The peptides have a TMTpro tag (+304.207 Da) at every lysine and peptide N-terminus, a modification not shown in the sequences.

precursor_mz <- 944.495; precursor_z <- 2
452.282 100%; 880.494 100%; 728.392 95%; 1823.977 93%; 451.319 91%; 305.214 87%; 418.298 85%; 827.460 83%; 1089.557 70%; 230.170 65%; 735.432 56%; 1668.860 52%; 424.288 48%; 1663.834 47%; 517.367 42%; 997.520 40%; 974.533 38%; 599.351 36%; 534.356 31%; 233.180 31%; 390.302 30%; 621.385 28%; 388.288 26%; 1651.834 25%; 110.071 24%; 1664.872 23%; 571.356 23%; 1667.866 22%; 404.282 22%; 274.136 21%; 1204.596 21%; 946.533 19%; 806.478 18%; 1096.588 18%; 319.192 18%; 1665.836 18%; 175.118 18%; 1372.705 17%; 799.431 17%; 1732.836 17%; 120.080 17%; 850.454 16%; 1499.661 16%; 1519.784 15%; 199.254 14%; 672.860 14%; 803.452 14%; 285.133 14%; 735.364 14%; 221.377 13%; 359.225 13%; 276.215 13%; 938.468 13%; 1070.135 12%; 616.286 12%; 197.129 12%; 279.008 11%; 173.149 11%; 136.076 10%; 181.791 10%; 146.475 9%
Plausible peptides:
* FFEVFDNSM[+15.9949]K (prob. 99%)
Modifications: oxidation on M9 | Calculated mass: 1886.9734 Da | Matched intensity: 47% | Bonds covered: 7 of 9 | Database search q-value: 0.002 | From protein: Transformation/transcription domain-associated protein (Trrap, Q80YV3) | Protein positions: 1157-1166 | Neutral mass: 1886.975 Da | Order taken from the database: N7-M9
Peak annotations:
  120.080 imm F
  305.214 tag ion
  424.288 a(1)
  451.319 y(1)
  452.282 b(1)
  534.356 y(2)-CH4SO
  571.356 a(2)
  599.351 b(2)
  621.385 y(3)-CH4SO
  728.392 b(3)
  735.432 y(4)-CH4SO
  799.431 y(4)
  827.460 b(4)
  850.454 y(5)-CH4SO
  946.533 a(5)
  974.533 b(5)
  997.520 y(6)-CH4SO
  1089.557 b(6)
  1096.588 y(7)-CH4SO
  1372.705 y(9)-CH4SO

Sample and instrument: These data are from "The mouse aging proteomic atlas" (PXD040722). The sample derives from Mus musculus. Experimental condition: strain: C57BL/6J; genotype: wild type; mixed in run: ages 6, 15, 24 and 30 months. Peptides were produced with trypsin as the protease. Instrument: Orbitrap Fusion Lumos.